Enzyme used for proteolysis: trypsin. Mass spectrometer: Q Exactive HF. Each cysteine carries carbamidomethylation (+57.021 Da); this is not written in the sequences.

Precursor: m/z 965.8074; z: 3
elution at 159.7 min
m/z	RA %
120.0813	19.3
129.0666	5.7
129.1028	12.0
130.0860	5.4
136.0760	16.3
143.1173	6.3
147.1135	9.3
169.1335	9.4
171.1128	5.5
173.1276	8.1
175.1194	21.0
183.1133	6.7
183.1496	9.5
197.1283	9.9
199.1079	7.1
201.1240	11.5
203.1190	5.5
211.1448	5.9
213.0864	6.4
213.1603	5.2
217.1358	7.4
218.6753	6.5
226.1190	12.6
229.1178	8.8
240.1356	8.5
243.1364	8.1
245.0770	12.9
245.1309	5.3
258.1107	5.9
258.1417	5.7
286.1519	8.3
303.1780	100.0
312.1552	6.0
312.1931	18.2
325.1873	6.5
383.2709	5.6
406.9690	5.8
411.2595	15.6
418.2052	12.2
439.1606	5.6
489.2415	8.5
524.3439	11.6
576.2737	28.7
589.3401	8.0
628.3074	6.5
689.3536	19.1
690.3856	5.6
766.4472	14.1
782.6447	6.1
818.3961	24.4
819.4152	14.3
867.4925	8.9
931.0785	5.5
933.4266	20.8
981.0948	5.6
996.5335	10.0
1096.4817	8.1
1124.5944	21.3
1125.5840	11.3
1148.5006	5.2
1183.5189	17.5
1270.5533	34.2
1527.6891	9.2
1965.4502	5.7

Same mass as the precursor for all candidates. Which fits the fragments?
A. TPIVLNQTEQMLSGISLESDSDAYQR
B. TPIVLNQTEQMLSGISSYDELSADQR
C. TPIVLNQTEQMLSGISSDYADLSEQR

Candidate B, TPIVLNQTEQMLSGISSYDELSADQR.

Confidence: near certain
Labelled peaks: Imm-Y (136.0760), a2 (171.1128), int(LS-CO) (173.1276), y1 (175.1194), int(LS-H2O) (183.1133), int(PI-CO) (183.1496), b2 (199.1079), int(LS) (201.1240), int(PI) (211.1448), int(IV) (213.1603), int(ML-CO) (217.1358), int(DE) (245.0770), int(ML) (245.1309), int(EQ) (258.1107), y2-NH3 (286.1519), y2 (303.1780), b3 (312.1931), b4 (411.2595), y3 (418.2052), y4 (489.2415), b5 (524.3439), y5 (576.2737), y6 (689.3536), b7 (766.4472), y7 (818.3961), b8 (867.4925), y8 (933.4266), b9 (996.5335), y9 (1096.4817), b10 (1124.5944), y10 (1183.5189), y11 (1270.5533), y14 (1527.6891)